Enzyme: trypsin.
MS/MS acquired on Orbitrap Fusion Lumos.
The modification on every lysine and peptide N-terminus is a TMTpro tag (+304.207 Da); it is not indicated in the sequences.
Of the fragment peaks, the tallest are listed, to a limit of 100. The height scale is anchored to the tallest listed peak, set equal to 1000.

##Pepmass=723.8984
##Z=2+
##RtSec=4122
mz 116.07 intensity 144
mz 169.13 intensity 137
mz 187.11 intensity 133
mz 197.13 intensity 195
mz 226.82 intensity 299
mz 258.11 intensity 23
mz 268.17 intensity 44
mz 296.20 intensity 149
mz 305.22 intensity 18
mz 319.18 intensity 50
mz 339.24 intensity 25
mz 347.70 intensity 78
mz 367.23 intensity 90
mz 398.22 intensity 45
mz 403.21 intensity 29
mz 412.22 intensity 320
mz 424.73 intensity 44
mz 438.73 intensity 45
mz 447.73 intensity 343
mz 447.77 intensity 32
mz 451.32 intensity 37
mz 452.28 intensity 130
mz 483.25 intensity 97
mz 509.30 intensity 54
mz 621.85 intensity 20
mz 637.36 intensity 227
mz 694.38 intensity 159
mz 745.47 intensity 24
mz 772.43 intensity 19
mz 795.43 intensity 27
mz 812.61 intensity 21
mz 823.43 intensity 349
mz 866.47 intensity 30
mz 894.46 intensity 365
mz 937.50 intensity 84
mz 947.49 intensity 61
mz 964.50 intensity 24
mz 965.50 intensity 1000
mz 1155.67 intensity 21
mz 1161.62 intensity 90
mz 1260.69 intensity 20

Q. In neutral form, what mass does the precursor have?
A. With 1.00728 as the proton mass, (m/z − 1.00728) × 2 = 1445.782 Da.

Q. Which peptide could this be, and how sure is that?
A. FGQGEAAPVVAP (confidence 0.99)

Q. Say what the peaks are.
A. 116.07: y1; 169.13: PV-CO internal; 187.11: y2; 197.13: PV internal; 258.11: GEA internal; 268.17: y3-H2O; 296.20: PVV internal; 305.22: intact tag; 367.23: y4-H2O; 452.28: b1; 509.30: b2; 637.36: b3; 694.38: b4; 795.43: a5; 823.43: b5; 866.47: a6; 894.46: b6; 937.50: a7; 947.49: b7-H2O; 965.50: b7; 1161.62: b9; 1260.69: b10

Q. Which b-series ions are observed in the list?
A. b1, b2, b3, b4, b5, b6, b7, b9 and b10.

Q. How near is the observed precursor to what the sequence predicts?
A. Compared with the calculated m/z (723.8992), the error amounts to -1.2 ppm.